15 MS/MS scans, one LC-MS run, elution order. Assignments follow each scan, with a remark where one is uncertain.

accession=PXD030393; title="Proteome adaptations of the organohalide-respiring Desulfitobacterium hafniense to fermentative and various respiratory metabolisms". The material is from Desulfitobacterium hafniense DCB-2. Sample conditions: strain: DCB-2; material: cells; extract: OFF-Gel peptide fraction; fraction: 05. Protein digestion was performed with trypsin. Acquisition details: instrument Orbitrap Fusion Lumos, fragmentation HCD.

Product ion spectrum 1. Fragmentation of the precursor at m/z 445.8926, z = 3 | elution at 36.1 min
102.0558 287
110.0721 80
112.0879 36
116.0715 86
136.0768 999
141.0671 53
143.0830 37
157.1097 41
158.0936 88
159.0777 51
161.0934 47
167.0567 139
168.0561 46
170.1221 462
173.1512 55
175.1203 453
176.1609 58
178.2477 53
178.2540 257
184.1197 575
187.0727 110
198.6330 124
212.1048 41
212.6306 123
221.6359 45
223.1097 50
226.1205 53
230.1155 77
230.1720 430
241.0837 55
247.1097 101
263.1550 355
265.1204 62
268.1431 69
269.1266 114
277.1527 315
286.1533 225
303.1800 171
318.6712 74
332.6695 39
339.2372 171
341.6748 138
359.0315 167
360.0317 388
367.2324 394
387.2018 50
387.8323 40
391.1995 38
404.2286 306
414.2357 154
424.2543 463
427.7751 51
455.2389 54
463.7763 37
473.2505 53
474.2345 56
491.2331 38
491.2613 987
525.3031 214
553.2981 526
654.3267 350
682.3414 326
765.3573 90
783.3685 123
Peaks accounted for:
102.0558: E immonium
110.0721: H immonium
112.0879: R-NH3 immonium
136.0768: Y immonium
157.1097: y1-H2O
158.0936: y1-NH3
159.0777: internal GE-CO
175.1203: y1
184.1197: b1^2+
187.0727: internal GE
212.1048: internal TQ-H2O
212.6306: b2^2+
230.1155: internal TQ
230.1720: cleaved tag
277.1527: b3^2+
286.1533: y2-NH3
303.1800: y2
332.6695: b4-H2O^2+
339.2372: a1
341.6748: b4^2+
367.2324: b1
387.2018: y3-NH3
404.2286: y3
424.2543: b2
473.2505: y4-H2O
474.2345: y4-NH3
491.2613: y4
525.3031: a3
553.2981: b3
654.3267: y5
682.3414: b4
765.3573: y6-H2O
783.3685: y6
Call: (+229.16)-HGEEYSTQR
Posterior probability: 99%
Monoisotopic mass: 1334.6418 Da | Organism: Desulfitobacterium hafniense

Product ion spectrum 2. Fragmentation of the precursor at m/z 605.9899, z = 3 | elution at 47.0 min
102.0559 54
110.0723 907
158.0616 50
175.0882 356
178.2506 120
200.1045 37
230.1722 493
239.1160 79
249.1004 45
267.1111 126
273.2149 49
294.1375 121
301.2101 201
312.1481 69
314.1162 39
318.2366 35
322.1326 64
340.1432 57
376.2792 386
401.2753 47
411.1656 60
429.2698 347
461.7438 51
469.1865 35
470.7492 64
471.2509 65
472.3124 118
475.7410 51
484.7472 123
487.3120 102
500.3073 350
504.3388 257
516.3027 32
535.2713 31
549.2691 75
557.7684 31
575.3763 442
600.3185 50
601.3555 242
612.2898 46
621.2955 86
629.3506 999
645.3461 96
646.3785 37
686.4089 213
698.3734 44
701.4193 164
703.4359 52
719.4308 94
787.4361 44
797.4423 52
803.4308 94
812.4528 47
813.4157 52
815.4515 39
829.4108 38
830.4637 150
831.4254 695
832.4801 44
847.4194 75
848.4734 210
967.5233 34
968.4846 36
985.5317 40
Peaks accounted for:
102.0559: E immonium
110.0723: H immonium
200.1045: internal QA
230.1722: cleaved tag
239.1160: internal HE-CO
249.1004: internal HE-H2O
267.1111: internal HE
273.2149: a1
301.2101: b1
376.2792: y1
401.2753: a2
429.2698: b2
472.3124: a3
487.3120: y2-NH3
500.3073: b3
504.3388: y2
575.3763: y3
600.3185: parent-NH3^3+
601.3555: a4
612.2898: b8-H2O^2+
621.2955: b8^2+
629.3506: b4
686.4089: y4-NH3
703.4359: y4
815.4515: y5-NH3
829.4108: b5-H2O
832.4801: y5
847.4194: b5
Call: (+229.16)-AQAEW(+31.99)HEQAQK(+229.16)
Posterior probability: 90%
Monoisotopic mass: 1814.9317 Da | Organism: Desulfitobacterium hafniense

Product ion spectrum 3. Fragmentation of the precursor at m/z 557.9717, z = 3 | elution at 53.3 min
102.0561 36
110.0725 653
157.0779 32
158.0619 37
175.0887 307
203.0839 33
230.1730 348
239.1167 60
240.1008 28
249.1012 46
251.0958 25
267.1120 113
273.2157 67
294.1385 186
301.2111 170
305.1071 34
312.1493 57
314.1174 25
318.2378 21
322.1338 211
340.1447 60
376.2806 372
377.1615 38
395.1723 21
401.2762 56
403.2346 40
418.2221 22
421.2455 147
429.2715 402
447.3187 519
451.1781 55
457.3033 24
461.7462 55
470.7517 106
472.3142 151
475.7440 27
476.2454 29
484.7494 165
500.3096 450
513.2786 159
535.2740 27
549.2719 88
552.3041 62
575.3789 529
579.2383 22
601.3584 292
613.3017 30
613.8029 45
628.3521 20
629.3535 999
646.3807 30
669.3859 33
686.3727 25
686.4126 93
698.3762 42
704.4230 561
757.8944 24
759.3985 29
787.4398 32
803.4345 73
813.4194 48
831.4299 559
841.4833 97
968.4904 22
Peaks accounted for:
102.0561: E immonium
110.0725: H immonium
230.1730: cleaved tag
239.1167: internal HE-CO
249.1012: internal HE-H2O
267.1120: internal HE
273.2157: a1
301.2111: b1
312.1493: internal W(+15.99)H-CO
340.1447: internal W(+15.99)H
376.2806: y1
377.1615: internal HEQ-H2O
395.1723: internal HEQ
401.2762: a2
421.2455: y5^2+
429.2715: b2
447.3187: y2
472.3142: a3
475.7440: b6-H2O^2+
476.2454: b6-H2O^2+ isotope
484.7494: b6^2+
500.3096: b3
513.2786: y6-H2O^2+
549.2719: b7^2+
552.3041: parent-NH3^3+
575.3789: y3
601.3584: a4
613.3017: b8^2+
613.8029: b8^2+ isotope
629.3535: b4
686.4126: y4-H2O
704.4230: y4
803.4345: a5
813.4194: b5-H2O
831.4299: b5
841.4833: y5
968.4904: b6
Call: (+229.16)-AQAEW(+15.99)HEQAK(+229.16)
Posterior probability: 90%
Monoisotopic mass: 1670.8782 Da | Organism: Desulfitobacterium hafniense

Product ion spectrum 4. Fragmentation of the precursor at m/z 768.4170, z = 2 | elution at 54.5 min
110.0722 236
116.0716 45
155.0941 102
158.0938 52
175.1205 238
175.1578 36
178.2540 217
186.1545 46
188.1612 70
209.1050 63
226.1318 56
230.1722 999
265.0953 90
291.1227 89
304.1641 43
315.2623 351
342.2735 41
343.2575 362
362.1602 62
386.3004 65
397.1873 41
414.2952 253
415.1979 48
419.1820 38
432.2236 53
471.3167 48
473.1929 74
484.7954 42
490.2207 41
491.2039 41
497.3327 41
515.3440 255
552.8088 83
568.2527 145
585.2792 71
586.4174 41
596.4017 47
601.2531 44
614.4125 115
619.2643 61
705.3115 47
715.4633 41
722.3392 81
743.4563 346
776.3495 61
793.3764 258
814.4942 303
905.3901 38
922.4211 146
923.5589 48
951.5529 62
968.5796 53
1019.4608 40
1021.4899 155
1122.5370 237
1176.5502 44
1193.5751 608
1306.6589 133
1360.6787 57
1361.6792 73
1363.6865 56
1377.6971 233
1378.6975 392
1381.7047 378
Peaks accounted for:
110.0722: H immonium
158.0938: y1-NH3
175.1205: y1
209.1050: internal AH
230.1722: cleaved tag
291.1227: internal HH(+15.99)
304.1641: y2
315.2623: a1
343.2575: b1
362.1602: internal AHH(+15.99)
386.3004: a2
397.1873: y6^2+
414.2952: b2
415.1979: y3-NH3
419.1820: internal HH(+15.99)Q
432.2236: y3
490.2207: internal AHH(+15.99)Q
491.2039: internal EAHH(+15.99)
497.3327: b3-H2O
515.3440: b3
552.8088: b8^2+
568.2527: y4-NH3
585.2792: y4
586.4174: a4
596.4017: b4-H2O
614.4125: b4
705.3115: y5-NH3
715.4633: a5
722.3392: y5
743.4563: b5
776.3495: y6-NH3
793.3764: y6
814.4942: b6
905.3901: y7-NH3
922.4211: y7
923.5589: a7
951.5529: b7
1021.4899: y8
1122.5370: y9
1176.5502: y10-NH3
1193.5751: y10
Call: (+229.16)-IATVEAHH(+15.99)QER
Posterior probability: 90%
Monoisotopic mass: 1534.8055 Da | Organism: Desulfitobacterium hafniense

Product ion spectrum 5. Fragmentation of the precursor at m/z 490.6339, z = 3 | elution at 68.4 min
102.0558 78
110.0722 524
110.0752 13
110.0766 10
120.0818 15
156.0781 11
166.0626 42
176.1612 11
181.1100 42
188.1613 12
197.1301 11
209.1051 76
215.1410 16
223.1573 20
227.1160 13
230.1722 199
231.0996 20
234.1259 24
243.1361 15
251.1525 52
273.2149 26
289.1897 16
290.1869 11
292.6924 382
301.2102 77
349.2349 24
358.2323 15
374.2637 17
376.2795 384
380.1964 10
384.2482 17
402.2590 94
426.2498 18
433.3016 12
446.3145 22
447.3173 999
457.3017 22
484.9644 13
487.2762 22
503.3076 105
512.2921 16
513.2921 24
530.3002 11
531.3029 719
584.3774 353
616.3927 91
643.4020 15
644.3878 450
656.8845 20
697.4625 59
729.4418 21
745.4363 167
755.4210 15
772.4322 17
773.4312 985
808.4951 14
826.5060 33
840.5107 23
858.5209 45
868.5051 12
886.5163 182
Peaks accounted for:
102.0558: E immonium
110.0722: H immonium
181.1100: internal HA-CO
209.1051: internal HA
215.1410: internal EI-CO
223.1573: internal IH-CO
230.1722: cleaved tag
231.0996: internal TE
243.1361: internal EI
251.1525: internal IH
273.2149: a1
292.6924: y3^2+
301.2102: b1
349.2349: y4^2+
374.2637: a2
376.2795: y1
380.1964: internal EIH
384.2482: b2-H2O
402.2590: b2
447.3173: y2
503.3076: a3
512.2921: b7^2+
513.2921: b3-H2O
531.3029: b3
584.3774: y3
616.3927: a4
644.3878: b4
697.4625: y4
745.4363: a5
755.4210: b5-H2O
773.4312: b5
808.4951: y5-H2O
826.5060: y5
858.5209: a6
868.5051: b6-H2O
886.5163: b6
Call: (+229.16)-ATEIEIHAK(+229.16)
Posterior probability: 99%
Monoisotopic mass: 1468.8655 Da | Organism: Desulfitobacterium hafniense

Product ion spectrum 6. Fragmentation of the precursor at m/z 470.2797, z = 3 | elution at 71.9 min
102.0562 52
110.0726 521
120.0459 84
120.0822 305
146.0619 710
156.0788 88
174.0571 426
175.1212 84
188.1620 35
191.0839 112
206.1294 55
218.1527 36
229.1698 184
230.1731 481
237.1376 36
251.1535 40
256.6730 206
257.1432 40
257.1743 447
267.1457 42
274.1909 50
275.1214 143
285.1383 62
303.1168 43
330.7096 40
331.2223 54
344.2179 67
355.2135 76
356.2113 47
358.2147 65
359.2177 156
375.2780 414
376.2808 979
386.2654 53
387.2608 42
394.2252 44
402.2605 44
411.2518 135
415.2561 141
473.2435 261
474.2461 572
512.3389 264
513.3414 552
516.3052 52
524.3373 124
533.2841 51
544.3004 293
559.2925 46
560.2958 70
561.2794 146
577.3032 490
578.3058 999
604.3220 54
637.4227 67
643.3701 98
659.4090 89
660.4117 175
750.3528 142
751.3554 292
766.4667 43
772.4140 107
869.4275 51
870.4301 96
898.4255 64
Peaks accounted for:
102.0562: E immonium
110.0726: H immonium
175.1212: y1
206.1294: y3^2+
230.1731: cleaved tag
274.1909: y2
344.2179: b1
387.2608: a2
394.2252: y3-NH3
411.2518: y3
415.2561: b2
516.3052: a3
524.3373: y4
544.3004: b3
637.4227: y5
643.3701: b4
766.4667: y6
772.4140: b5
Call: (+229.16)-NAEVEIIHVR
Posterior probability: 99%
Monoisotopic mass: 1407.8037 Da | Organism: Desulfitobacterium hafniense

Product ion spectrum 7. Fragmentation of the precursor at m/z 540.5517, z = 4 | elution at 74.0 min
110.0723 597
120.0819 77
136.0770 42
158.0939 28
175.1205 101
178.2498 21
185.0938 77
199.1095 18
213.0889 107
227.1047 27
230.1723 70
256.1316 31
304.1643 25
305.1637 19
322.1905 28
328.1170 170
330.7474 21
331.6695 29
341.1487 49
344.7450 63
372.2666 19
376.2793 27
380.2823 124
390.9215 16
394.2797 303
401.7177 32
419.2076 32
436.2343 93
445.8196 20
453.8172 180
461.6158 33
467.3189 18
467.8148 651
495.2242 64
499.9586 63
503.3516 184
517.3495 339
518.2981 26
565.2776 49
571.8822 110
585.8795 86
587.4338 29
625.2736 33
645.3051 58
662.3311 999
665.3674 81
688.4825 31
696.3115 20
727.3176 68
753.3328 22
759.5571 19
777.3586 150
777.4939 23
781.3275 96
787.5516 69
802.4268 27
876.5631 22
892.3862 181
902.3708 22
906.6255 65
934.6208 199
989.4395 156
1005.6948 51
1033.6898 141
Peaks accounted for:
110.0723: H immonium
120.0819: F immonium
158.0939: y1-NH3
175.1205: y1
185.0938: internal PD-CO
199.1095: internal PE-CO
213.0889: internal PD
227.1047: internal PE
230.1723: cleaved tag
305.1637: y2-NH3
322.1905: y2
328.1170: internal PDD
331.6695: y5^2+
341.1487: internal PEN
344.7450: b2^2+
390.9215: b6^3+
394.2797: b3^2+
419.2076: y3-NH3
436.2343: y3
461.6158: b8^3+
467.8148: b4^2+
495.2242: y8^2+
499.9586: b9^3+
517.3495: b5^2+
565.2776: y4
585.8795: b6^2+
587.4338: b1
645.3051: y5-NH3
662.3311: y5
688.4825: b2
759.5571: a3
777.3586: y6
787.5516: b3
892.3862: y7
906.6255: a4
934.6208: b4
989.4395: y8
1005.6948: a5
1033.6898: b5
Call: (+229.16)-K(+229.16)TVFVHPDDPENFR
Posterior probability: 99%
Monoisotopic mass: 2158.1577 Da | Organism: Desulfitobacterium hafniense

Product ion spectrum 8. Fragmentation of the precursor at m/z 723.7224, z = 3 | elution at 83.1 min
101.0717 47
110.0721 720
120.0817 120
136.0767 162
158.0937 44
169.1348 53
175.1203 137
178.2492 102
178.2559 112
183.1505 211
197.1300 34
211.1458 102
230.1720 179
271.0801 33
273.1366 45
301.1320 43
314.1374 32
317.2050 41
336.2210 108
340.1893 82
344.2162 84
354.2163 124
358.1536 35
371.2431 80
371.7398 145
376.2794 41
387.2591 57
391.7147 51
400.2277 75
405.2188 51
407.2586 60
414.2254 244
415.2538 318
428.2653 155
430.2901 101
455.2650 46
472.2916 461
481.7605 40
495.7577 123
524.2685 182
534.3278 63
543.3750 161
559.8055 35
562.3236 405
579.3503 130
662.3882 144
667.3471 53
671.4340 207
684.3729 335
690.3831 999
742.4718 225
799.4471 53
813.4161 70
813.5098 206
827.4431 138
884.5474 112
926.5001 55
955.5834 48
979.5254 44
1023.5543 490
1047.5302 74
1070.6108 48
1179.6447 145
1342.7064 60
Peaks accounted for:
101.0717: Q immonium
110.0721: H immonium
120.0817: F immonium
136.0767: Y immonium
158.0937: y1-NH3
169.1348: internal VP-CO
175.1203: y1
183.1505: internal PI-CO
197.1300: internal VP
211.1458: internal PI
230.1720: cleaved tag
273.1366: internal HY-CO
301.1320: internal HY
314.1374: internal PDT
340.1893: internal PIE
344.2162: b1
354.2163: y3-NH3
358.1536: internal HYG
371.2431: y3
387.2591: a2
405.2188: b5-H2O^2+
414.2254: b5^2+
415.2538: b2
455.2650: y4-NH3
472.2916: y4
495.7577: b6^2+
524.2685: b7^2+
534.3278: a3
562.3236: b3
662.3882: a4
667.3471: y6-NH3
684.3729: y6
690.3831: b4
799.4471: a5
813.4161: y7
827.4431: b5
926.5001: y8
1023.5543: y9
1047.5302: b7
1179.6447: y11
1342.7064: y12
Call: (+229.16)-NAFQHYGVPIEPDTPVR
Posterior probability: 99%
Monoisotopic mass: 2168.1217 Da | Organism: Desulfitobacterium hafniense

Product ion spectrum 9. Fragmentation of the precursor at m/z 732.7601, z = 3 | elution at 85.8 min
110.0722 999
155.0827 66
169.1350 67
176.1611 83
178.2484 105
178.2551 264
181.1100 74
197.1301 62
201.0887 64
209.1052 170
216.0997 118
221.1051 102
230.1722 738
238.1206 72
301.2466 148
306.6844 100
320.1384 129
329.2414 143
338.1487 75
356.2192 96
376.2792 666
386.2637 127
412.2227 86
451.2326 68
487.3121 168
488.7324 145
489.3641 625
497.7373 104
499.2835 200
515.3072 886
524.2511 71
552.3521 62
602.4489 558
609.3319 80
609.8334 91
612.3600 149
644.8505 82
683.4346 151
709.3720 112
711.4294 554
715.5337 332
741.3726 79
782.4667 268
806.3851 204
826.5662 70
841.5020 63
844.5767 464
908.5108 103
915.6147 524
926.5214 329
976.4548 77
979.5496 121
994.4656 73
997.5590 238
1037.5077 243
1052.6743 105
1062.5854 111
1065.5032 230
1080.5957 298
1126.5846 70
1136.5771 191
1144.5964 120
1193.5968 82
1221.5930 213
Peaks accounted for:
110.0722: H immonium
169.1350: internal PV-CO
181.1100: internal HA-CO
197.1301: internal PV
201.0887: internal AE
209.1052: internal HA
230.1722: cleaved tag
301.2466: a1
320.1384: internal HAE-H2O
329.2414: b1
338.1487: internal HAE
356.2192: internal EII
376.2792: y1
386.2637: b2
451.2326: internal HAEI
487.3121: a3
489.3641: y2
515.3072: b3
602.4489: y3
612.3600: b4
683.4346: a5
711.4294: b5
715.5337: y4
741.3726: b12^2+
782.4667: b6
826.5662: y5-H2O
844.5767: y5
915.6147: y6
1052.6743: y7
1126.5846: b9-H2O
1144.5964: b9
Call: (+229.16)-VGEPVAQAM(+31.99)HAEIILK(+229.16)
Posterior probability: 85%
Runners-up: none of these (prob. 15%)
Monoisotopic mass: 2195.2390 Da | Organism: Desulfitobacterium hafniense

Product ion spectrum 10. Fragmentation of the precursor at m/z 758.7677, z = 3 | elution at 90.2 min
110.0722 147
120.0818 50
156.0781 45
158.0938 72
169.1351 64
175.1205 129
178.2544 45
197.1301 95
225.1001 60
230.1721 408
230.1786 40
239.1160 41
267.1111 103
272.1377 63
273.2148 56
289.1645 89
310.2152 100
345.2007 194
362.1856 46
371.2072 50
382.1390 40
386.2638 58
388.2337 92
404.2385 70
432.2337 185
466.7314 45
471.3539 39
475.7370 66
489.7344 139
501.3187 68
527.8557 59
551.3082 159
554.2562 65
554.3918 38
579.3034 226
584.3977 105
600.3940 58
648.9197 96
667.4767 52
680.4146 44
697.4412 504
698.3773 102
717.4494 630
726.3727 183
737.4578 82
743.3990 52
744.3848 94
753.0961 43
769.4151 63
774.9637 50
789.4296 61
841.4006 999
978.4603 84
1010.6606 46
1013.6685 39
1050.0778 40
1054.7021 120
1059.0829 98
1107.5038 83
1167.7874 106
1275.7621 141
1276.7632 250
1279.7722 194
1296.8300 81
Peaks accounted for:
110.0722: H immonium
120.0818: F immonium
158.0938: y1-NH3
169.1351: internal PV-CO
175.1205: y1
197.1301: internal PV
230.1721: cleaved tag
239.1160: internal HE-CO
267.1111: internal HE
272.1377: y3-NH3
289.1645: y3
310.2152: internal PVI
345.2007: b1
371.2072: y4-NH3
382.1390: internal N(+0.98)HE
388.2337: y4
404.2385: a2
432.2337: b2
471.3539: internal IK(+229.16)
489.7344: b6^2+
501.3187: y5
527.8557: y8^2+
551.3082: a3
554.2562: b7^2+
554.3918: internal K(+229.16)PV
579.3034: b3
584.3977: y9^2+
600.3940: y6
648.9197: y10^2+
667.4767: internal IK(+229.16)PV
680.4146: y7-NH3
697.4412: y7
698.3773: a4
717.4494: y11^2+
726.3727: b4
737.4578: internal HEIK(+229.16)
753.0961: parent-NH3^3+
774.9637: y12^2+
789.4296: b9^2+
841.4006: b5
978.4603: b6
1054.7021: y8
1107.5038: b7
1167.7874: y9
1296.8300: y10
Call: (+229.16)-DSFFN(+0.98)HEIK(+229.16)PVIVGGR
Posterior probability: 99%
Monoisotopic mass: 2273.2574 Da | Organism: Desulfitobacterium hafniense

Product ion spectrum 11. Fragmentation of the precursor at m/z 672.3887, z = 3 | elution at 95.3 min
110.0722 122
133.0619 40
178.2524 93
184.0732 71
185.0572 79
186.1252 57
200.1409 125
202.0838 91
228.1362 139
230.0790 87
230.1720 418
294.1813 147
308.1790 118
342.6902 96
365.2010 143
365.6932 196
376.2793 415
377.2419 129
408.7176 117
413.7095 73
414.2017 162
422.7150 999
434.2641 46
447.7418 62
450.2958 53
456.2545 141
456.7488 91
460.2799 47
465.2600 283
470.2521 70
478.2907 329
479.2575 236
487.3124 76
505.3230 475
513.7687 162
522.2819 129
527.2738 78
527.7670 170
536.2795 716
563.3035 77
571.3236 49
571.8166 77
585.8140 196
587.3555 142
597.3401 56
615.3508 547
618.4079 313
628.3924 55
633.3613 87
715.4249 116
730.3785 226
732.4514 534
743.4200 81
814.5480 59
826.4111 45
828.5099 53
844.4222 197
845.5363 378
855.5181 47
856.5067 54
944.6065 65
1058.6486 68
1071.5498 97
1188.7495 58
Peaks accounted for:
110.0722: H immonium
200.1409: internal NI-CO
202.0838: internal N(+0.98)N-CO
228.1362: internal NI
230.0790: internal N(+0.98)N
230.1720: cleaved tag
308.1790: b3^2+
365.6932: b4^2+
376.2793: y1
377.2419: b1
413.7095: b5-H2O^2+
414.2017: b5-NH3^2+
422.7150: b5^2+
450.2958: a2
460.2799: b2-H2O
470.2521: b6-H2O^2+
478.2907: b2
479.2575: b6^2+
487.3124: y2-H2O
505.3230: y2
527.2738: b7-H2O^2+
527.7670: b7-NH3^2+
536.2795: b7^2+
585.8140: b8^2+
587.3555: a3
597.3401: b3-H2O
615.3508: b3
618.4079: y3
715.4249: y4-NH3
730.3785: b4
732.4514: y4
826.4111: b5-H2O
828.5099: y5-NH3
844.4222: b5
845.5363: y5
944.6065: y6
1058.6486: y7
1071.5498: b7
Call: (+229.16)-FTHN(+0.98)NINVLNLEK(+229.16)
Posterior probability: 95%
Monoisotopic mass: 2014.1253 Da | Organism: Desulfitobacterium hafniense

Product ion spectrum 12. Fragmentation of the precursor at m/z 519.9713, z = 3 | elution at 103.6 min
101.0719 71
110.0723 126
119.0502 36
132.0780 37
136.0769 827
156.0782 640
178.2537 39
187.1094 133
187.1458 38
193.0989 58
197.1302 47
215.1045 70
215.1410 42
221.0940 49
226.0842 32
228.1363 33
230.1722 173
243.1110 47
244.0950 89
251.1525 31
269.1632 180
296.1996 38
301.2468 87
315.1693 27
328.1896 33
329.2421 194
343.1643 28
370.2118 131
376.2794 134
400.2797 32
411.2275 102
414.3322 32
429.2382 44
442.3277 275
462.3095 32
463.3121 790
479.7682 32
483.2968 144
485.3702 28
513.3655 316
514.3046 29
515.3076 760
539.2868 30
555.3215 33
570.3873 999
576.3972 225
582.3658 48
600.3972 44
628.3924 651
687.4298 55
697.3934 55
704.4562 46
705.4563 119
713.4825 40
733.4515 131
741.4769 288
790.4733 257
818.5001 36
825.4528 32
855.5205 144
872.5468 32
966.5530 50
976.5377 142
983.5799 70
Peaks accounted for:
110.0723: H immonium
136.0769: Y immonium
156.0782: y1
187.1094: internal DV-CO
187.1458: internal LT-CO
193.0989: internal GY-CO
197.1302: internal LT-H2O
215.1045: internal DV
215.1410: internal LT
221.0940: internal GY
230.1722: cleaved tag
244.0950: internal GAD
251.1525: y2-H2O
269.1632: y2
301.2468: a1
328.1896: internal DVL
329.2421: b1
343.1643: internal GADV
370.2118: y3
414.3322: a2
429.2382: internal DVLT
442.3277: b2
483.2968: y4
485.3702: a3
513.3655: b3
570.3873: b4
582.3658: y5
697.3934: y6
705.4563: a5
733.4515: b5
790.4733: b6
825.4528: y8
976.5377: b8
Call: (+229.16)-VLAGYGADVLTIH
Posterior probability: 99%
Monoisotopic mass: 1556.8765 Da | Organism: Desulfitobacterium hafniense

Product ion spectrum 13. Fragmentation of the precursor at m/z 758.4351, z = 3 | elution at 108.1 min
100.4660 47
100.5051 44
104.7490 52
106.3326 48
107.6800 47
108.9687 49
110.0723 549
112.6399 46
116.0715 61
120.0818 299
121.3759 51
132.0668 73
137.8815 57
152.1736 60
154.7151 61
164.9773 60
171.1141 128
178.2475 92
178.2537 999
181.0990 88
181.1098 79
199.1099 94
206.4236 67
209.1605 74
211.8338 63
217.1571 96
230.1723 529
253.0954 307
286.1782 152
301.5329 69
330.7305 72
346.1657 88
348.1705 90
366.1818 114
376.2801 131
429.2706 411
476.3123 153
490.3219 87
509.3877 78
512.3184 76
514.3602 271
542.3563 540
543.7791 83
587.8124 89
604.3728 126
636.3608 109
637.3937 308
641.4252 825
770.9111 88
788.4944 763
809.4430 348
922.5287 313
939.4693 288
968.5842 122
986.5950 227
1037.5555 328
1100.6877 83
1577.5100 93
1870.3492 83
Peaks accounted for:
110.0723: H immonium
120.0818: F immonium
171.1141: internal LG
181.0990: internal PT-H2O
199.1099: internal PT
230.1723: cleaved tag
253.0954: internal HD
366.1818: internal IHD
376.2801: y1
429.2706: b2
490.3219: y2
514.3602: a3
542.3563: b3
587.8124: y8^2+
637.3937: y3
641.4252: b4
788.4944: b5
809.4430: y5
922.5287: y6
968.5842: b7-H2O
986.5950: b7
1037.5555: y7
Call: (+229.16)-AQIVFPTIHDLGDFNK(+229.16)
Posterior probability: 99%
Monoisotopic mass: 2272.2621 Da | Organism: Desulfitobacterium hafniense

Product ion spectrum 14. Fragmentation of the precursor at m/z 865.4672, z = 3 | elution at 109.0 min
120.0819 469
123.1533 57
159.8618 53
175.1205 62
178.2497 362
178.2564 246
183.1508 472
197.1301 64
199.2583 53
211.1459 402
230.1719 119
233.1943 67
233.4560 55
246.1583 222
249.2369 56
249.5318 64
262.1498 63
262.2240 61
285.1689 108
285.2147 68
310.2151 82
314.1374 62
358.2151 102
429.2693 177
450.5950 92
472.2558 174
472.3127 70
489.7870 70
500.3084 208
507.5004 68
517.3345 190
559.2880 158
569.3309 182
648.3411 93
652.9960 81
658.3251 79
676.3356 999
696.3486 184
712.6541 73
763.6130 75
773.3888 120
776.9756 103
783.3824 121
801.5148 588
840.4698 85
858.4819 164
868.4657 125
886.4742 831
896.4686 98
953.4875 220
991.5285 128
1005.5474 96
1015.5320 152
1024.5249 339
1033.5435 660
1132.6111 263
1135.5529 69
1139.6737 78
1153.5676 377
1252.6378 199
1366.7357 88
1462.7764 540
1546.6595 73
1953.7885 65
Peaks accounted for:
120.0819: F immonium
175.1205: y1
183.1508: internal PL-CO
197.1301: internal VP
211.1459: internal PL
230.1719: cleaved tag
246.1583: y2
310.2151: internal VPL
314.1374: internal SPE
429.2693: b2
472.2558: y4
472.3127: a3
500.3084: b3
559.2880: y5
696.3486: y6
773.3888: b5
783.3824: y7
858.4819: a6
868.4657: b6-H2O
886.4742: b6
896.4686: y8
953.4875: y9
1005.5474: a7
1015.5320: b7-H2O
1024.5249: y10
1033.5435: b7
1132.6111: b8
1135.5529: y11-H2O
1153.5676: y11
1252.6378: y12
1462.7764: y14
Call: (+229.16)-AQAC(+57.02)P(+15.99)LFVPLVEAGLSHSPEAR
Posterior probability: 65%
Runners-up: none of these (prob. 35%)

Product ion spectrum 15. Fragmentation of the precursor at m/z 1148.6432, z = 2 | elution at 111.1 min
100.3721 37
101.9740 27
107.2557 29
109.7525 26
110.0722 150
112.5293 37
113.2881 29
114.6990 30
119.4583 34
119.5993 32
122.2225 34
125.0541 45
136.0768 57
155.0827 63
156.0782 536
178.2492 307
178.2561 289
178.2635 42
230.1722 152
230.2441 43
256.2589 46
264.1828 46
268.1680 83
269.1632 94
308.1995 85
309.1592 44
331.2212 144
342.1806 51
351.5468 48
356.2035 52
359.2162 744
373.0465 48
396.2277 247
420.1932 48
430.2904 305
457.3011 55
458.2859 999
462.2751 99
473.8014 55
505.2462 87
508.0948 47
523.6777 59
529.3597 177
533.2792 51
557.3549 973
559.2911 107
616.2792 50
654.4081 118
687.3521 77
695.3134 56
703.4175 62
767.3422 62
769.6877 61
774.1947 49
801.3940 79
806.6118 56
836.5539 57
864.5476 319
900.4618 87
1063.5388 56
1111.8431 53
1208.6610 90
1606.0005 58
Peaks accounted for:
110.0722: H immonium
136.0768: Y immonium
155.0827: internal PG
156.0782: y1
230.1722: cleaved tag
268.1680: internal IPG
269.1632: y2
308.1995: internal PPI
331.2212: a1
342.1806: internal QNV
359.2162: b1
396.2277: internal PGIQ
420.1932: internal QYQ
430.2904: a2
458.2859: b2
462.2751: internal PPIPG
505.2462: internal YQNV
529.3597: a3
533.2792: y4
557.3549: b3
559.2911: internal PGIQY
654.4081: b4
687.3521: internal PGIQYQ
836.5539: a6
864.5476: b6
Call: (+229.16)-EVVPPIPGIQYQNVYTLH
Posterior probability: 80%
Runners-up: none of these (prob. 20%)